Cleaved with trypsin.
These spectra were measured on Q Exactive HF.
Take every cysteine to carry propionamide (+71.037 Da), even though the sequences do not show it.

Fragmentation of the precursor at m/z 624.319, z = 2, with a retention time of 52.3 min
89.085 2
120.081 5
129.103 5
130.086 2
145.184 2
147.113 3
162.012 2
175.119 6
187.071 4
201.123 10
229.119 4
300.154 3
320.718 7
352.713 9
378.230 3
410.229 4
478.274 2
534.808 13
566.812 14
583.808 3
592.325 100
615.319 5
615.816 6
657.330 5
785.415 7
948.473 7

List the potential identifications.
DAIYKEFSFK
How sure: confident
Other possibilities: n/a

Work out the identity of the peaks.
566.812 [y9(2+)], 785.415 [y6], 948.473 [y7], 615.816 [prec-17(2+)], 129.103 [y1-18], 120.081 [imm(F)], 657.330 [y5], 615.319 [prec-18(2+)], 187.071 [b2], 147.113 [y1], 300.154 [b3], 130.086 [y1-17]

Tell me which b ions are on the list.
b2 and b3.